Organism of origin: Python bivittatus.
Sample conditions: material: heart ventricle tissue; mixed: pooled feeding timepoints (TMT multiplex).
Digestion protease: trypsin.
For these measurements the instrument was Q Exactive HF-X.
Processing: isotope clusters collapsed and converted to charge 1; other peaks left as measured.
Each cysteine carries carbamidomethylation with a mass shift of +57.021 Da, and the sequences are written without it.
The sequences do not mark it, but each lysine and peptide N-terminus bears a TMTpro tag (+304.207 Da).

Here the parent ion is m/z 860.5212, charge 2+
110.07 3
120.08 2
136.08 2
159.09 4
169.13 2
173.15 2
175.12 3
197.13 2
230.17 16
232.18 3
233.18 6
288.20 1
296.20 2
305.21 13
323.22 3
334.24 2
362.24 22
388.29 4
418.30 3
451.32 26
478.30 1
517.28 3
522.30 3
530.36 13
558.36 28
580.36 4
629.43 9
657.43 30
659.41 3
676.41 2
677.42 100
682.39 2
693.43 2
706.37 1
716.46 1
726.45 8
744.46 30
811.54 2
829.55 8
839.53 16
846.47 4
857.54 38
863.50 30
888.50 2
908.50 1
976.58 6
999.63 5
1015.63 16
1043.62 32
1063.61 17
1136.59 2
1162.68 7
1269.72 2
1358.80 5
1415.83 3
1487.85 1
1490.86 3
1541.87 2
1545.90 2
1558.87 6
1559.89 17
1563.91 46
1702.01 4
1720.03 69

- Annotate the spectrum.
  451.32 is y1 +K | 580.36 is y2 +E | 677.42 is y3 +P | 863.50 is y4 +W | 976.58 is y5 +L | 1063.61 is y6 +S | 1162.68 is y7 +V | 1358.80 is y9 +PV | 362.24 is b1 +G | 558.36 is b3 +PV | 657.43 is b4 +V | 744.46 is b5 +S | 857.54 is b6 +L | 1043.62 is b7 +W | 1269.72 is b9 +PE | 659.41 is y3-H2O | 846.47 is y4-NH3 | 726.45 is b5-H2O | 839.53 is b6-H2O | 334.24 is a1 | 530.36 is a3 | 629.43 is a4 | 716.46 is a5 | 829.55 is a6 | 1015.63 is a7 | 1720.03 is parent | 169.13 is int PV-CO | 197.13 is int PV | 296.20 is int PVV | 682.39 is int PVVSLW | 159.09 is immonium W | 305.21 is cleaved tag

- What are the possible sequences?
  GPVVSLWPEK (confidence 0.99)

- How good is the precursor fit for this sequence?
  theoretical_mz=860.5181; error=+3.6 ppm.

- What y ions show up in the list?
  y1, y2, y3, y4, y5, y6, y7 and y9.